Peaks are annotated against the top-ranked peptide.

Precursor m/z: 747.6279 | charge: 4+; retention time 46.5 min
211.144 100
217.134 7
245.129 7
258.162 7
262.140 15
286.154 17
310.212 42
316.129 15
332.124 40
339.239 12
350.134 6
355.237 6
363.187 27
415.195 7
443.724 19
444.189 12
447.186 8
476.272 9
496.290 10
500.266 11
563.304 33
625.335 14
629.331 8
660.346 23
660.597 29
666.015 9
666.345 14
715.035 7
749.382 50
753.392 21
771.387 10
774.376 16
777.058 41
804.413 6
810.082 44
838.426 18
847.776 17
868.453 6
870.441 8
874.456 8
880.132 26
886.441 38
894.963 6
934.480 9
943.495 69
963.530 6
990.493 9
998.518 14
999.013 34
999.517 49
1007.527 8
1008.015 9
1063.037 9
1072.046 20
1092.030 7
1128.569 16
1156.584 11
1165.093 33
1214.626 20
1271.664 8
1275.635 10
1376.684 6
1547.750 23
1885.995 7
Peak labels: 262.140 y2, 363.187 y3, 476.272 y4, 563.304 y5, 749.382 y6, 886.441 y7, 443.724 y7²⁺, 999.517 y8, 500.266 y8²⁺, 1128.569 y9, 1275.635 y10, 1376.684 y11, 1547.750 y13, 774.376 y13²⁺, 838.426 y14²⁺, 894.963 y15²⁺, 1885.995 y16, 943.495 y16²⁺, 629.331 y16³⁺, 1007.527 y17²⁺, 1072.046 y18²⁺, 715.035 y18³⁺, 1165.093 y19²⁺, 777.058 y19³⁺, 1214.626 y20²⁺, 810.082 y20³⁺, 847.776 y21³⁺, 880.132 y22³⁺, 660.346 y22⁴⁺, 350.134 b3, 447.186 b4, 998.518 y17-H2O²⁺, 999.013 y17-NH3²⁺, 1063.037 y18-H2O²⁺, 332.124 b3-H2O, 211.144 int. PL, 217.134 int. FP-CO, 245.129 int. FP, 258.162 int. VW-CO, 286.154 int. VW, 310.212 int. PLV, 316.129 int. WE, 339.239 int. PLK, 415.195 int. VWE, 444.189 int. WEQ, 496.290 int. PLVW, 625.335 int. PLVWE, 753.392 int. PLVWEQ, 660.597 y22⁴⁺ M+1
Ranking: {"DSFPLVWEQPLKGNTFELHWSITDK": 0.99}
PTMs: none
Bonds covered: 20 of 24
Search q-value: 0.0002
Protein: Choloylglycine hydrolase/NAAA C-terminal domain-containing protein (PMEA_00025238, A0AAU9XLW7)
Residues: 152-176
Neutral mass: 2986.482 Da
Order taken from the database: D1-F3, G13-N14, D24-K25

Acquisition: The sample is from Pocillopora acuta. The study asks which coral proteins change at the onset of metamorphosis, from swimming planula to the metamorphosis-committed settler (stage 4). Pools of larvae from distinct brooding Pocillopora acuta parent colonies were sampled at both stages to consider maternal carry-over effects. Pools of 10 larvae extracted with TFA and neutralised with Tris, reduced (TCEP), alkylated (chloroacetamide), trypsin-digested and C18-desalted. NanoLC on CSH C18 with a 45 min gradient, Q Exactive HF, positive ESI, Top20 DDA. The sample: material: whole larvae (pool of 10); time: stage 4 settler. Enzymatic digestion was performed using trypsin. MS/MS on Q Exactive HF, fragmentation by HCD.